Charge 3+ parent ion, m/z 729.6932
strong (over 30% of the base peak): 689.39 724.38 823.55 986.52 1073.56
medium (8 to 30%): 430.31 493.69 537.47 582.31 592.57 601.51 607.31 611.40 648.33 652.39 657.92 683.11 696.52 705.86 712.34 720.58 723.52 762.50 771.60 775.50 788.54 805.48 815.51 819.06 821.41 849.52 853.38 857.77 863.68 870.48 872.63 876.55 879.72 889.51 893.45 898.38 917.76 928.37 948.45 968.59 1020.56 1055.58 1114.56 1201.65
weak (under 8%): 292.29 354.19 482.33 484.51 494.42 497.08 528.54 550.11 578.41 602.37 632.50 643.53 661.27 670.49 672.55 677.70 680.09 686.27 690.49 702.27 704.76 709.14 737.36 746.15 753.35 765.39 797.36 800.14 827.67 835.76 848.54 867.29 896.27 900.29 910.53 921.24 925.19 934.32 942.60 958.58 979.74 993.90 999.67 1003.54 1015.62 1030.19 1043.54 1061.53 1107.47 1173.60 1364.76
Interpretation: TDHGAEIVYKSPTVSGDASPR
Reliability: near certain, 99%
Modifications: none
Formula: C93H147N27O34
Calculated monoisotopic mass: 2186.0604 Da
Precursor mass error: -1.2 ppm
Share of listed intensity explained: 48%
Backbone bonds with an ion: 12 of 20
Protein match: Microtubule-associated protein (LOC110082048, A0ABM5GRP7)
Residues whose order the peaks leave open: G4-A5, Y9-K10, S11-P12, S15-D17, A18-R21
Assignments: 354.19 b3 | 430.31 y4 | 482.33 b5 | 493.69 y10++ or b9++ | 537.47 y11++ | 592.57 b11-H2O++ or y12-H2O++ | 601.51 y12++ or b11++ | 611.40 b6 | 657.92 y19+++ | 683.11 y13++ | 689.39 y7 | 690.49 y7 iso1 | 724.38 b7 | 788.54 y8 | 805.48 b8-H2O | 823.55 b8 | 853.38 y16++ | 870.48 b17-H2O++ | 879.72 b17++ | 889.51 y9 | 917.76 y18++ | 968.59 b9-H2O or y10-H2O | 986.52 y10 or b9 | 1043.54 y20++ | 1055.58 y11-H2O | 1073.56 y11 | 1114.56 b10 | 1201.65 y12 or b11 | 1364.76 y13

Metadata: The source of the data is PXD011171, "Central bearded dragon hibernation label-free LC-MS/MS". Taxon: Pogona vitticeps. Peptides were produced with trypsin as the protease. Acquisition was done on Orbitrap Fusion Lumos. Fragment masses are of low resolution, good to about 0.5 m/z.